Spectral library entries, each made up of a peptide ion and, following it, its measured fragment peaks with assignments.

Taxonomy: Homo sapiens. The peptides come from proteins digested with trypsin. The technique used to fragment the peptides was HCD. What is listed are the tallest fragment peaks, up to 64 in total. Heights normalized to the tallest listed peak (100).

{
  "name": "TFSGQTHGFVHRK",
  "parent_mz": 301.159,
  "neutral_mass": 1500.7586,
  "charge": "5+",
  "productMz": [101.071, 110.072, 120.081, 129.102, 130.086, 140.071, 145.061, 145.579, 147.113, 154.584, 157.134, 175.119, 176.107, 177.102, 185.129, 186.124, 187.144, 195.088, 199.181, 201.124, 203.118, 205.097, 215.139, 220.640, 221.128, 239.114, 249.123, 258.145, 263.624, 270.174, 276.155, 288.493, 294.168, 303.214, 312.178, 318.145, 322.149, 327.851, 336.155, 336.709, 350.146, 358.858, 364.862, 372.221, 376.702, 377.865, 389.240, 407.167, 418.267, 423.247, 440.273, 440.749, 441.263, 482.741, 486.292, 488.287, 489.303, 502.320, 526.241, 539.342, 546.791, 554.235, 615.337, 743.432],
  "abundance": [14, 66, 91, 56, 16, 8, 7, 11, 32, 11, 7, 11, 6, 20, 6, 7, 49, 13, 7, 32, 9, 7, 13, 22, 100, 9, 44, 12, 10, 11, 13, 8, 47, 14, 17, 13, 7, 27, 24, 8, 10, 15, 78, 39, 11, 9, 38, 14, 8, 9, 49, 20, 9, 10, 18, 8, 22, 11, 11, 15, 7, 12, 11, 11],
  "assignment": ["imm(Q)", "imm(H)", "imm(F)", "y1-H2O", "y1-NH3", "", "internal SG", "", "y1", "", "", "", "", "internal GF-CO", "", "", "", "internal HG", "", "", "", "internal GF", "", "y3^2+", "a2", "internal TH", "b2", "", "", "y4^2+", "", "", "y7^3+", "y2", "", "b3-H2O", "", "y8^3+", "b3", "", "", "", "", "y6^2+", "", "", "", "", "", "y3-NH3", "y3", "y7^2+", "", "", "", "", "", "", "", "y4", "y9-NH3^2+", "", "", "y6"]
}
Estimated confidence: very high

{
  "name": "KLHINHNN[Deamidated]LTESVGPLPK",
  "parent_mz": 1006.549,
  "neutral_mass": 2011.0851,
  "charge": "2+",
  "productMz": [147.112, 155.081, 171.076, 183.149, 226.155, 242.113, 244.165, 251.150, 361.234, 372.151, 379.244, 414.234, 454.304, 464.333, 492.329, 511.323, 606.372, 610.394, 646.833, 692.849, 697.423, 701.855, 742.385, 743.433, 771.395, 779.902, 802.390, 802.724, 828.428, 857.479, 870.968, 877.449, 882.754, 883.091, 883.424, 884.969, 885.961, 927.520, 942.502, 946.468, 972.500, 989.532, 997.549, 998.038, 1010.478, 1040.599, 1085.585, 1155.628, 1203.083, 1269.667, 1292.655, 1315.668, 1323.636, 1402.701, 1406.726, 1483.763, 1501.771, 1503.751, 1520.766, 1558.796, 1633.853, 1740.947, 1768.931, 1891.940],
  "abundance": [8, 15, 19, 7, 21, 11, 100, 21, 9, 7, 22, 19, 18, 11, 29, 59, 15, 11, 7, 12, 21, 13, 10, 13, 8, 23, 8, 10, 13, 8, 8, 11, 8, 11, 8, 22, 58, 10, 14, 16, 16, 10, 17, 59, 8, 19, 10, 10, 16, 20, 12, 16, 8, 8, 25, 11, 25, 11, 42, 19, 18, 10, 26, 7],
  "assignment": ["y1", "internal GP", "", "", "y2-H2O", "", "y2", "internal LH", "b3-H2O", "", "b3", "", "y4", "a4", "b4", "y5", "b5", "y6", "", "b12-H2O^2+", "y7", "b12^2+", "b13-H2O^2+", "b6", "b14-NH3^2+", "b14^2+", "", "", "b15^2+", "b7", "", "y16-NH3^2+", "", "", "", "b16^2+", "y16^2+", "y9", "y17^2+", "", "b8", "", "precursor-H2O^2+", "precursor-NH3^2+", "", "y10", "b9", "y11", "", "y12", "", "b11", "", "b12", "y13", "b13-H2O", "b13", "y14-NH3", "y14", "b14", "y15", "a16", "b16", ""]
}
Estimated confidence: very high